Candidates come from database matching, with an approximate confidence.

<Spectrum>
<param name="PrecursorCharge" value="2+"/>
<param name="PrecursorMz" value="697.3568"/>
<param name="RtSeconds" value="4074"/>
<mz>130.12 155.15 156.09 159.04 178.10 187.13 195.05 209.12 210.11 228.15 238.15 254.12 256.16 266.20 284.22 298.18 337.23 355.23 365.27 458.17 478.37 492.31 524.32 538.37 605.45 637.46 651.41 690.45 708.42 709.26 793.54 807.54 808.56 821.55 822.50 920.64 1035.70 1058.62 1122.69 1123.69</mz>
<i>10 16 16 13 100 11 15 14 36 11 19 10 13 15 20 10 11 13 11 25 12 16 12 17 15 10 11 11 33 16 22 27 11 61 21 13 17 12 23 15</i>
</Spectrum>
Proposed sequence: GTLSDLSDLHAHK
Match confidence: very high
Molecular formula: C59H96N18O21 | Mass error: -0.5 ppm | Bonds covered: 9 of 12 | Measured neutral mass: 1392.699 Da
What each peak is:
y_1-17 130.12
b_2 159.04
b_3-18 254.12
y_2-18 266.20
y_2 284.22
y_3-18 337.23
y_3 355.23
y_4 492.31
y_5 605.45
y_7 807.54
y_7 M+1 808.56
y_8 920.64
y_9 1035.70
y_10 1122.69
y_10 M+1 1123.69

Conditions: Proteolysis: trypsin. Fragmented by HCD. Low-resolution MS/MS; allow 0.5 m/z on fragment masses.